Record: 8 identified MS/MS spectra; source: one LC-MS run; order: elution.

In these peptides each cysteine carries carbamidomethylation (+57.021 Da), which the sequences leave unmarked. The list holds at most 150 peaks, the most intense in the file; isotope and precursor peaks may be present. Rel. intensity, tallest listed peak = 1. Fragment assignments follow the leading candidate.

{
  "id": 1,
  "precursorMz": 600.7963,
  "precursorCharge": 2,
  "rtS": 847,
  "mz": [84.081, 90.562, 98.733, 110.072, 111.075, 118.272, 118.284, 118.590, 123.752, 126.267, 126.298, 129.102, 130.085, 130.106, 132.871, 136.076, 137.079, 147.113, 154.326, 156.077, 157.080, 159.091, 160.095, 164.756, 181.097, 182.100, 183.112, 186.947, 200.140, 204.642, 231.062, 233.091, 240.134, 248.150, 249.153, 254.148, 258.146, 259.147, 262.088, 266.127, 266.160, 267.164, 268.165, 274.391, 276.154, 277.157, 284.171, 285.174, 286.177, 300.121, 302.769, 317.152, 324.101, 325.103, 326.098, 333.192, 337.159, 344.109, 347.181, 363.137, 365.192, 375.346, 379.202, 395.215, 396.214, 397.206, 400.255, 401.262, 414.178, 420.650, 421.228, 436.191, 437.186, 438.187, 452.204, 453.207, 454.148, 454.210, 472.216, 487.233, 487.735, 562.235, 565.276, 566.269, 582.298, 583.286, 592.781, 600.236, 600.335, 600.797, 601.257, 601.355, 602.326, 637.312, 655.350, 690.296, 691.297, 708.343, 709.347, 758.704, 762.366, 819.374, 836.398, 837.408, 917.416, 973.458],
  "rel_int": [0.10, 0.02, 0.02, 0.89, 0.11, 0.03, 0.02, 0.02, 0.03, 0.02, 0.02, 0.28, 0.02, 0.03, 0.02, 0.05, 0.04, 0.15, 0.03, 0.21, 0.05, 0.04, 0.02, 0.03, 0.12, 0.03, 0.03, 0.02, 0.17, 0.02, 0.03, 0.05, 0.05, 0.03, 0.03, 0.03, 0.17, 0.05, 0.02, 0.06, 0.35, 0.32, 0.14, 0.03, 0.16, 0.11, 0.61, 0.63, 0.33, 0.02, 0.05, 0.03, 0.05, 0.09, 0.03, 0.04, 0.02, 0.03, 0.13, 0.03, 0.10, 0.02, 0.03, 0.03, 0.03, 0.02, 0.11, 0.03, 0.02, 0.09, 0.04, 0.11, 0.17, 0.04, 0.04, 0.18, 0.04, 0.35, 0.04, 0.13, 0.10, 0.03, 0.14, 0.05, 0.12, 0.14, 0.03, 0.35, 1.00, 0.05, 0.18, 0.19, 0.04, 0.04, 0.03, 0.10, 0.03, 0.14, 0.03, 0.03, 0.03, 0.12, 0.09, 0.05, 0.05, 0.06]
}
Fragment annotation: 147.113: y1 +K, 284.171: y2 +H, 421.228: y3 +H, 708.343: y6 +ASE, 836.398: y7 +Q, 973.458: y8 +H, 487.233: y8++, 365.192: b3 +NLH, 917.416: b8, 129.102: y1-H2O, 130.085: y1-NH3, 266.160: y2-H2O, 819.374: y7-NH3, 347.181: b3-H2O, 200.140: a2, 600.797: precursor++, 337.159: internal HQA, 84.081: imm. K-NH3, 110.072: imm. H, 111.075: imm. H iso1, 130.106: y1-H2O iso1, 487.735: y8++ iso1, 709.347: y6 iso1, 837.408: y7 iso1
Call: NLHQASEHHK (99%)

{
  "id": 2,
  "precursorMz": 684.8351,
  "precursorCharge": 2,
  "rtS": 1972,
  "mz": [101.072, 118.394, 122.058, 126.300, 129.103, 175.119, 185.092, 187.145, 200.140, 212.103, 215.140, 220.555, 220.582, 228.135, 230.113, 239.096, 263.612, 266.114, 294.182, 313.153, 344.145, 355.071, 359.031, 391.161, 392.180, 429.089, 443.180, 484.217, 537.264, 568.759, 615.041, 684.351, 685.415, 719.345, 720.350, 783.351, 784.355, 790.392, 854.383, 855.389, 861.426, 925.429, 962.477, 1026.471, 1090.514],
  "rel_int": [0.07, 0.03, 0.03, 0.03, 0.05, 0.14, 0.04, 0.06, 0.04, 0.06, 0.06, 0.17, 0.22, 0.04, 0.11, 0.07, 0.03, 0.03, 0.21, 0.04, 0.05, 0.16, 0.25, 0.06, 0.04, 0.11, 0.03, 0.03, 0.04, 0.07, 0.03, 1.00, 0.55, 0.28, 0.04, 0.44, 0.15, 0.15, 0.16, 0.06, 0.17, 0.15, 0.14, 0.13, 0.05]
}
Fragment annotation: 175.119: y1 +R, 783.351: y6, 392.180: y6++, 854.383: y7 +A, 925.429: y8 +A, 1026.471: y9 +T, 215.140: b2 +IT, 790.392: y7-CH4SO, 861.426: y8-CH4SO, 962.477: y9-CH4SO, 568.759: y10-H2O++, 187.145: a2, 101.072: imm. Q, 784.355: y6 iso1, 855.389: y7 iso1
Call: ITQTAAPM(+15.99)NSYR (99%)

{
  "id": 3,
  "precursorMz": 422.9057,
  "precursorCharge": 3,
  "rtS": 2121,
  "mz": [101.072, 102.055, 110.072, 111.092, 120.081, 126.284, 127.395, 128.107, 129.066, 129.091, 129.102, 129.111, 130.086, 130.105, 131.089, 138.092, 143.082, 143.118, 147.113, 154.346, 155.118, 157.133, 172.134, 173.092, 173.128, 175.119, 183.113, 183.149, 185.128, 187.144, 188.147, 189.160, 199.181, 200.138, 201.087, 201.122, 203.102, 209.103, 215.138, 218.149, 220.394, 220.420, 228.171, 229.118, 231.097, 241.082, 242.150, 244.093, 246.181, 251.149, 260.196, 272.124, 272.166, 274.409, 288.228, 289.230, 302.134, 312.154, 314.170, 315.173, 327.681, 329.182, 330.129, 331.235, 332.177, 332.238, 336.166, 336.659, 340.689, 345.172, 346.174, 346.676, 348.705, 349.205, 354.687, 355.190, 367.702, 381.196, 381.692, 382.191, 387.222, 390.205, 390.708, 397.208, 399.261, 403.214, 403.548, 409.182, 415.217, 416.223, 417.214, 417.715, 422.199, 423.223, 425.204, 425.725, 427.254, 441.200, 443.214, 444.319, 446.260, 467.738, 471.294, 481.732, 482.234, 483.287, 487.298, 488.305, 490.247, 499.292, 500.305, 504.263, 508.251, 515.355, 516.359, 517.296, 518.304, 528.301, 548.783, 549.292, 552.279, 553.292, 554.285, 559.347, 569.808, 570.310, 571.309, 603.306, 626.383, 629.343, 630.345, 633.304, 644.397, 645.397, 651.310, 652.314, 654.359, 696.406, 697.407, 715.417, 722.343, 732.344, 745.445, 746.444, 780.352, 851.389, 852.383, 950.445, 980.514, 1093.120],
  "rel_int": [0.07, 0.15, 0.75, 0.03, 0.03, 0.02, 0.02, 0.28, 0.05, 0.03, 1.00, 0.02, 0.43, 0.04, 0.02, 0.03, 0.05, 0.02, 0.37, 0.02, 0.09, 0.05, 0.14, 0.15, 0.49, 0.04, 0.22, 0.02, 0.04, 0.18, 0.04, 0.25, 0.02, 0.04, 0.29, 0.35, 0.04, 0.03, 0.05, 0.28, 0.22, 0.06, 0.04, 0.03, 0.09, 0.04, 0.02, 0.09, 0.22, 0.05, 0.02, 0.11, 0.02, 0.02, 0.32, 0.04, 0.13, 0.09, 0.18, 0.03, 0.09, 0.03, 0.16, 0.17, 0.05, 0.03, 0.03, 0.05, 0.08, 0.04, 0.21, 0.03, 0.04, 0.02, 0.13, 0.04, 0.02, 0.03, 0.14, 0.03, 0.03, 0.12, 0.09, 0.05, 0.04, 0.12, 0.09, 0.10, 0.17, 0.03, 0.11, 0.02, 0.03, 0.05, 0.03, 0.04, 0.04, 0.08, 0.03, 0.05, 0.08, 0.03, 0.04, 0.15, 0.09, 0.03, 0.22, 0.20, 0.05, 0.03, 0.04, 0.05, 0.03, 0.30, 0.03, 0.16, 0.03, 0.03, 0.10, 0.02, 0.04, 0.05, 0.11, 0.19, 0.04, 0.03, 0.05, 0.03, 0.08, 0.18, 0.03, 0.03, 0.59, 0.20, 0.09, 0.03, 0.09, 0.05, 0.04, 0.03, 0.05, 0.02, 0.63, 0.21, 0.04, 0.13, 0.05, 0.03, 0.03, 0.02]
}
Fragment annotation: 147.113: y1 +K, 260.196: y2 +L, 331.235: y3 +A, 444.319: y4 +I, 559.347: y5 +D, 569.808: y10++, 417.214: b4, 354.687: b6++ +YK, 504.263: b9++ +DIA, 129.102: y1-H2O, 130.086: y1-NH3, 143.082: b3-H2O++, 346.174: b6-NH3++, 130.105: y1-H2O iso1, 131.089: y1-NH3 iso1, 332.238: y3 iso1, 346.676: b6-NH3++ iso1, 355.190: b6++ iso1, 570.310: y10++ iso1
Call: KSSNYKDIALK (90%)

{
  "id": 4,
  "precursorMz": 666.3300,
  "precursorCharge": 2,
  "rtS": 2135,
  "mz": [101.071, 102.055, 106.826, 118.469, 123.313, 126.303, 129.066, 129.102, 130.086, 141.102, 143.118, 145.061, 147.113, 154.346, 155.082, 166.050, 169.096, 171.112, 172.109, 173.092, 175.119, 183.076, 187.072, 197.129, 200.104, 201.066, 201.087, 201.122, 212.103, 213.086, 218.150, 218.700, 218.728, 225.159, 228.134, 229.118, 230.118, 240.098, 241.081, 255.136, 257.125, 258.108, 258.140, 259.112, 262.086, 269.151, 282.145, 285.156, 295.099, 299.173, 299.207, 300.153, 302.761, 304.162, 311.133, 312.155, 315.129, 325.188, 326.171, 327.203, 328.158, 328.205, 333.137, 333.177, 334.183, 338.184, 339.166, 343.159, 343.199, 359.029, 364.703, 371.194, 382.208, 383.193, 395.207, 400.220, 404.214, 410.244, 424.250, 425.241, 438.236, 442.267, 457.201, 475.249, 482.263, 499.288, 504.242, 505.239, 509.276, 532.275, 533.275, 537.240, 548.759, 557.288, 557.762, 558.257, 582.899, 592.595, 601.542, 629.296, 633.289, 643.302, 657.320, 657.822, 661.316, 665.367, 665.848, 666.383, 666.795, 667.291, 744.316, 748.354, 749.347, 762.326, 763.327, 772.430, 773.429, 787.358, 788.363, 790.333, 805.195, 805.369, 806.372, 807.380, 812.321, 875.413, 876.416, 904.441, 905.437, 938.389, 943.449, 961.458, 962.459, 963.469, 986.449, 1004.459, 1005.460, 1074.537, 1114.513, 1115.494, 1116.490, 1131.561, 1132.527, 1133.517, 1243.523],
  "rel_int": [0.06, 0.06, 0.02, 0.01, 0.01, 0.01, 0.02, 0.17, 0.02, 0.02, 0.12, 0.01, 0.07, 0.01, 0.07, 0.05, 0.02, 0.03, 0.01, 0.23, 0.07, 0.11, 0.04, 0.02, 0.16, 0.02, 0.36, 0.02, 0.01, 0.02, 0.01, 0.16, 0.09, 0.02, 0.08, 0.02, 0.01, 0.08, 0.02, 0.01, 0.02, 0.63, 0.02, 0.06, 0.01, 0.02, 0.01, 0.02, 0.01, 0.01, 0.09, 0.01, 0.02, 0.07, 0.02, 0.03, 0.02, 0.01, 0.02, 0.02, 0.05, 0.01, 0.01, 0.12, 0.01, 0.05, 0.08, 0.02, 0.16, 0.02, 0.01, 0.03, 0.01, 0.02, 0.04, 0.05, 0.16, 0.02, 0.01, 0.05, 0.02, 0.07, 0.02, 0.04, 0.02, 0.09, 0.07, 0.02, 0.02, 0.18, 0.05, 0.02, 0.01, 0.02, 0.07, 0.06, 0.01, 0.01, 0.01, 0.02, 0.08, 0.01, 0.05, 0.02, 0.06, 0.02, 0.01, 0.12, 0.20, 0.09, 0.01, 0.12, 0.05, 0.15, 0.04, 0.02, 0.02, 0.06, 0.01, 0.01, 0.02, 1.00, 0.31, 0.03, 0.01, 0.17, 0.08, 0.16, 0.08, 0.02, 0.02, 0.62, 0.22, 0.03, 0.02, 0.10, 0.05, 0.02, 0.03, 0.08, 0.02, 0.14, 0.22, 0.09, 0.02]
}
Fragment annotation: 147.113: y1 +K, 333.177: y3 +GE, 404.214: y4 +A, 475.249: y5 +A, 532.275: y6 +G, 661.316: y7 +E, 748.354: y8 +S, 805.369: y9 +G, 904.441: y10 +V, 961.458: y11 +G, 1074.537: y12 +L, 1131.561: y13 +G, 201.087: b2 +AE, 258.108: b3 +G, 371.194: b4 +L, 129.102: y1-H2O, 130.086: y1-NH3, 643.302: y7-H2O, 787.358: y9-H2O, 943.449: y11-H2O, 557.288: y13-H2O++, 183.076: b2-H2O, 240.098: b3-H2O, 509.276: b6-H2O, 173.092: a2, 230.118: a3, 343.199: a4, 657.320: precursor-H2O++, 101.071: internal GA-CO, 129.066: internal GA, 143.118: internal GL-CO, 145.061: internal GS, 171.112: internal GL, 187.072: internal EG, 228.134: internal GLG, 257.125: internal GAAG, 282.145: internal EGL-H2O, 300.153: internal EGL, 327.203: internal GLGV, 102.055: imm. E, 259.112: b3 iso1, 334.183: y3 iso1, 533.275: y6 iso1, 657.822: precursor-H2O++ iso1, 788.363: y9-H2O iso1, 806.372: y9 iso1, 807.380: y9 iso2, 905.437: y10 iso1, 962.459: y11 iso1, 963.469: y11 iso2
Call: AEGLGVGSEGAAGEK (90%)
Apparently also in the isolation window: AQQELEEAEER/2 at m/z 666.30, with 175.119: y1, 200.104: b2, 304.162: y2, 457.201: b4, 504.242: y4, 633.289: y5, 762.326: y6, 875.413: y7, 1004.459: y8

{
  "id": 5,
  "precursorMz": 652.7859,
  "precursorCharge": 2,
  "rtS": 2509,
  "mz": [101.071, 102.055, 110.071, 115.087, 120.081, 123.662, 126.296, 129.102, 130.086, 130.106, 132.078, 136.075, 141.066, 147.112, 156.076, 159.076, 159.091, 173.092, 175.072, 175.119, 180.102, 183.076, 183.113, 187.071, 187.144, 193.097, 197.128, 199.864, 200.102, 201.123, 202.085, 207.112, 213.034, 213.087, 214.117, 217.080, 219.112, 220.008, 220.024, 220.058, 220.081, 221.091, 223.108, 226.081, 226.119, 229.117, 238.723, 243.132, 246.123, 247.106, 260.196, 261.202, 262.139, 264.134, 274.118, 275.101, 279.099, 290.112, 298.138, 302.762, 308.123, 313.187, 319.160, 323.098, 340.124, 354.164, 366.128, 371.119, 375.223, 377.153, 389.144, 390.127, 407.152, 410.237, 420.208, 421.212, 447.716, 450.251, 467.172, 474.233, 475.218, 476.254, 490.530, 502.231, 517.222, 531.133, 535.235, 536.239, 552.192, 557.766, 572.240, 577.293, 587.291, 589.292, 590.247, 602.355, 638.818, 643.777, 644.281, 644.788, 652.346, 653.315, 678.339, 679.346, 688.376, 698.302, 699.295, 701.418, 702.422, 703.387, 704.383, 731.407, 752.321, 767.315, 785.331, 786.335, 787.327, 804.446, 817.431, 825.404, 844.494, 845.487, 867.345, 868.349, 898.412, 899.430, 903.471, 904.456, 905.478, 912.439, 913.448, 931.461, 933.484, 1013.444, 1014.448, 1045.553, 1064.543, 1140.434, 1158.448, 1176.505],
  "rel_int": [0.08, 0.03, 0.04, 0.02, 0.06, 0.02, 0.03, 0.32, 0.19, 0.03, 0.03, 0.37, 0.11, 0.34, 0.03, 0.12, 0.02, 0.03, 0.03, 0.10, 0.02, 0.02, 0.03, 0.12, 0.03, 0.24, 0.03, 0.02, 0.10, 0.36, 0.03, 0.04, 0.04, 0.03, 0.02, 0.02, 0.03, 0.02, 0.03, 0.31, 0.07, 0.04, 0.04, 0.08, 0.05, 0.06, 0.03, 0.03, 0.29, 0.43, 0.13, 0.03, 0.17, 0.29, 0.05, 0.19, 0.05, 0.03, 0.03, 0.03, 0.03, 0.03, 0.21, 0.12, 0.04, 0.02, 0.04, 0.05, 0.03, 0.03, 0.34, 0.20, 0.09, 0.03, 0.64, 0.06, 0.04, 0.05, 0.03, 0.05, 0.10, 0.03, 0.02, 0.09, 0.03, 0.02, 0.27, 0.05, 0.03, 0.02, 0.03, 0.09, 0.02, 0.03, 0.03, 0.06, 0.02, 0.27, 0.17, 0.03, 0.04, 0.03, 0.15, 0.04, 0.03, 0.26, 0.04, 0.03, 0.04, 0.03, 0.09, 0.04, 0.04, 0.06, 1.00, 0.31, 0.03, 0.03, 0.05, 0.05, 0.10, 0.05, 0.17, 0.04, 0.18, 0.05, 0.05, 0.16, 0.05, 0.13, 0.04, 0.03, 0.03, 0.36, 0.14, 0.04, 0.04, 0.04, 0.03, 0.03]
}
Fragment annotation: 147.112: y1 +K, 262.139: y2 +D, 319.160: y3 +G, 420.208: y4 +T, 535.235: y5 +D, 698.302: y6 +Y, 785.331: y7 +S, 898.412: y8 +I, 1013.444: y9 +D, 1176.505: y10 +Y, 407.152: b3 +QYD, 1158.448: b10, 129.102: y1-H2O, 130.086: y1-NH3, 517.222: y5-H2O, 767.315: y7-H2O, 274.118: b2-H2O, 275.101: b2-NH3, 389.144: b3-H2O, 390.127: b3-NH3, 502.231: b4-H2O, 590.247: b5-NH3, 752.321: b6-H2O, 867.345: b7-H2O, 1140.434: b10-H2O, 101.071: a1, 264.134: a2, 643.777: precursor-H2O++, 141.066: internal TG-H2O, 159.076: internal TG, 183.113: internal IS-H2O, 201.123: internal IS, 217.080: internal DT, 229.117: internal DI, 279.099: internal YD, 366.128: internal SYD, 136.075: imm. Y, 130.106: y1-H2O iso1, 421.212: y4 iso1, 536.239: y5 iso1, 644.281: precursor-H2O++ iso1, 644.788: precursor-H2O++ iso2, 786.335: y7 iso1, 868.349: b7-H2O iso1, 1014.448: y9 iso1
Call: QYDISYDTGDK (99%)

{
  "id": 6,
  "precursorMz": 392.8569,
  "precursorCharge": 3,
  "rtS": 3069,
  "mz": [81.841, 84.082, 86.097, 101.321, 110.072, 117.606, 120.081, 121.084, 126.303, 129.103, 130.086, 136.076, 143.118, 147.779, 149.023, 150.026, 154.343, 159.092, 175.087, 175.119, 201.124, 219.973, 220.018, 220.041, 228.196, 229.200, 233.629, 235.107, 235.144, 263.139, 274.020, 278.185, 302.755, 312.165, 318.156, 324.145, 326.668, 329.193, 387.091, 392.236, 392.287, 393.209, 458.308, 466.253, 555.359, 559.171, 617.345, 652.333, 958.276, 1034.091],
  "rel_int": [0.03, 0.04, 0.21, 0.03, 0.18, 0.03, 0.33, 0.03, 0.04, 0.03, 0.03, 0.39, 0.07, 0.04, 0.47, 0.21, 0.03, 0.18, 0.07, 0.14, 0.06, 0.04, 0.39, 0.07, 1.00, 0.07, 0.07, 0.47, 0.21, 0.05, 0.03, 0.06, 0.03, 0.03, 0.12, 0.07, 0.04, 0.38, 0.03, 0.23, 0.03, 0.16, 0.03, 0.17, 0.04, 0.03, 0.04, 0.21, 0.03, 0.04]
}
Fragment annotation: 175.119: y1 +R, 329.193: y3 +PG, 466.253: y4 +H, 233.629: y4++, 652.333: y5 +W, 326.668: y5++, 312.165: y3-NH3, 318.156: y5-NH3++, 235.107: a2, 235.144: internal YV-CO, 263.139: internal YV, 324.145: internal WH, 110.072: imm. H, 120.081: imm. F, 136.076: imm. Y, 159.092: imm. W, 121.084: imm. F iso1
Call: DFYVWHPGR (95%)

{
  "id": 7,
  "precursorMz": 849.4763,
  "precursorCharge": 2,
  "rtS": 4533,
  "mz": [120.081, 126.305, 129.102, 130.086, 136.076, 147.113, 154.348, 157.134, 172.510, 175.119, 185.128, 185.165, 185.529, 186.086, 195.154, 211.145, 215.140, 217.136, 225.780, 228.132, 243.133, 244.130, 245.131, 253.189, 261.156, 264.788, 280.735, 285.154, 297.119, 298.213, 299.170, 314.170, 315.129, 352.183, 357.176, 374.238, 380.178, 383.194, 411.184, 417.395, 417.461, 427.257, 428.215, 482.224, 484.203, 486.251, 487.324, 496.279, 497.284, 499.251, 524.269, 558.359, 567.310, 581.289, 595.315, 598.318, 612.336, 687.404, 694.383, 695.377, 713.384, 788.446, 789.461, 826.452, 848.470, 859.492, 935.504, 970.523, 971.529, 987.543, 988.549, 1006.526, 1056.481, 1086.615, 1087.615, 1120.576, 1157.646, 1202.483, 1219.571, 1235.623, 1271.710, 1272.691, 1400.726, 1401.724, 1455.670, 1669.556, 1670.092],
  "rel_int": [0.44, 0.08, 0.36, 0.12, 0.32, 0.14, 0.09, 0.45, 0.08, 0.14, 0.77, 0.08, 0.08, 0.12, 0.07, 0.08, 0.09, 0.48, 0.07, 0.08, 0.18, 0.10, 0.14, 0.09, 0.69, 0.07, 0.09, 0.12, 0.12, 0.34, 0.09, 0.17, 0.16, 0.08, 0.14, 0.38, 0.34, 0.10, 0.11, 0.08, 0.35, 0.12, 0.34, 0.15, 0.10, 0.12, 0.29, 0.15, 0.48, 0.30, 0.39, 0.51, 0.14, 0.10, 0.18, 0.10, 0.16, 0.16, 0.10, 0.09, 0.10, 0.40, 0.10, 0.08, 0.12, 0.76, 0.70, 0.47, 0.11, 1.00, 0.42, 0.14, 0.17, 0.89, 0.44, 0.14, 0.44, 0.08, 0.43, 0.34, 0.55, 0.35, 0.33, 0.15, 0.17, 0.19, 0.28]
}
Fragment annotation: 147.113: y1 +K, 261.156: y2 +N, 374.238: y3 +L, 487.324: y4 +L, 558.359: y5 +A, 687.404: y6 +E, 788.446: y7 +T, 859.492: y8 +A, 987.543: y9 +Q, 1086.615: y10 +V, 1157.646: y11 +A, 1271.710: y12 +N, 1400.726: y13 +E, 185.128: b2 +LA, 298.213: b3 +I, 427.257: b4 +E, 612.336: b6 +NA, 129.102: y1-H2O, 130.086: y1-NH3, 244.130: y2-NH3, 970.523: y9-NH3, 524.269: b5-NH3, 595.315: b6-NH3, 694.383: b7-NH3, 157.134: a2, 186.086: internal NA, 215.140: internal IE-CO, 228.132: internal VQ, 243.133: internal IE, 285.154: internal NAV, 297.119: internal ENA-H2O, 299.170: internal AVQ, 314.170: internal AIE, 315.129: internal ENA, 357.176: internal IEN, 428.215: internal AIEN, 971.529: y9-NH3 iso1, 988.549: y9 iso1, 1087.615: y10 iso1, 1401.724: y13 iso1
Call: LAIENAVQATEALLNK (99%)

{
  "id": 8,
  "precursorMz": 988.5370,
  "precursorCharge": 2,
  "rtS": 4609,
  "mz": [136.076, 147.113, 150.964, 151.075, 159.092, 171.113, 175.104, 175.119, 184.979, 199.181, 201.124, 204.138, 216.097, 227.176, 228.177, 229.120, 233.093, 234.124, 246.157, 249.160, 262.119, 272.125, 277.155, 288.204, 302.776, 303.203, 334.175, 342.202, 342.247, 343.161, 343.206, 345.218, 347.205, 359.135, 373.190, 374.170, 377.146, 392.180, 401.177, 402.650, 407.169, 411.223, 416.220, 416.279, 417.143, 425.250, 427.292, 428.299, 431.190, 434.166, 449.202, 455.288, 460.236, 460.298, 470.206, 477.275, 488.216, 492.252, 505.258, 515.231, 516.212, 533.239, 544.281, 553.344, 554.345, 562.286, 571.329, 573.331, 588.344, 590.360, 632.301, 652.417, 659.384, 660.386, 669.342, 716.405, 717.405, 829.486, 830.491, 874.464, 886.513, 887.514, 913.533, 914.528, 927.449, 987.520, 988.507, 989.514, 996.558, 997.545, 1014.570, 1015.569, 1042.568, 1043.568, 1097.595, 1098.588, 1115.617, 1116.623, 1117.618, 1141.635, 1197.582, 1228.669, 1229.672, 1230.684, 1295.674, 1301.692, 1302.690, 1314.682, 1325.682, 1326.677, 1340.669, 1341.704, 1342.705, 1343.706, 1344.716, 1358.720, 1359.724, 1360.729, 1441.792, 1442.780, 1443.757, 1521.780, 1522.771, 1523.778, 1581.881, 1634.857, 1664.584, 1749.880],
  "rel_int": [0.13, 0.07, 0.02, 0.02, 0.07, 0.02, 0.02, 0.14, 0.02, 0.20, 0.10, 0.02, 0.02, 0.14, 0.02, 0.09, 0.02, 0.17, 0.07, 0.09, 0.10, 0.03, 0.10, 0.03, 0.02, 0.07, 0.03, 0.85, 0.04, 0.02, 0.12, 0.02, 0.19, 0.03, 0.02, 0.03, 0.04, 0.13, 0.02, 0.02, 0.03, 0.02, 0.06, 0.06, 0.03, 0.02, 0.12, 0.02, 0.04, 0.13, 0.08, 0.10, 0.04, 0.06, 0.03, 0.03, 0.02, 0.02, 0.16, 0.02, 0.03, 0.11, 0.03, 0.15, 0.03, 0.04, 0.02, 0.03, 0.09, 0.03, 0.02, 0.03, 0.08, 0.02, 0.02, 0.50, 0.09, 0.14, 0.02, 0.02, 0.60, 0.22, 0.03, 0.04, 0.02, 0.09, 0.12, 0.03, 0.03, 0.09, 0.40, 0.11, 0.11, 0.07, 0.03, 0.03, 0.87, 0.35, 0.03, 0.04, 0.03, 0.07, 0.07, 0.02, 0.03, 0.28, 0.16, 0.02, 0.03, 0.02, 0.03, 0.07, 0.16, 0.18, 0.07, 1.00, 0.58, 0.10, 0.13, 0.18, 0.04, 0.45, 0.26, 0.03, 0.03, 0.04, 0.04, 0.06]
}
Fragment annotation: 175.119: y1 +R, 246.157: y2 +A, 347.205: y3 +T, 588.344: y5 +QI, 659.384: y6 +A, 716.405: y7 +G, 829.486: y8 +L, 886.513: y9 +G, 1014.570: y10 +Q, 1115.617: y11 +T, 1301.692: y12 +W, 1358.720: y13 +G, 1521.780: y14 +Y, 1634.857: y15 +L, 1749.880: y16 +D, 227.176: b2 +LL, 342.202: b3 +D, 455.288: b4 +L, 996.558: y10-H2O, 997.545: y10-NH3, 1097.595: y11-H2O, 1098.588: y11-NH3, 1341.704: y13-NH3, 199.181: a2, 427.292: a4, 171.113: internal GL, 201.124: internal LD-CO, 229.120: internal LD, 249.160: internal LY-CO, 277.155: internal LY, 334.175: internal LYG, 392.180: internal DLY, 407.169: internal YGW, 449.202: internal DLYG, 136.076: imm. Y, 159.092: imm. W, 228.177: b2 iso1, 343.206: b3 iso1, 428.299: a4 iso1, 660.386: y6 iso1, 717.405: y7 iso1, 830.491: y8 iso1, 887.514: y9 iso1, 1015.569: y10 iso1, 1116.623: y11 iso1, 1117.618: y11 iso2, 1302.690: y12 iso1, 1359.724: y13 iso1, 1360.729: y13 iso2, 1522.771: y14 iso1, 1523.778: y14 iso2
Call: LLDLYGWTQGLGAQITAR (99%)

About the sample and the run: Sample source (organism): Drosophila melanogaster. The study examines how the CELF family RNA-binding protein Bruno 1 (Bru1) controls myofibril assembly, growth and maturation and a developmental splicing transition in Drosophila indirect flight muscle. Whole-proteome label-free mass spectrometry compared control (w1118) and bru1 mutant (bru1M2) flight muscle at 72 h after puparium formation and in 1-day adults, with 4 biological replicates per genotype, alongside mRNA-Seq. Conditions of this sample: material: flight muscle. Cleavage enzyme: trypsin. Instrument: Q Exactive HF (fragmentation by HCD).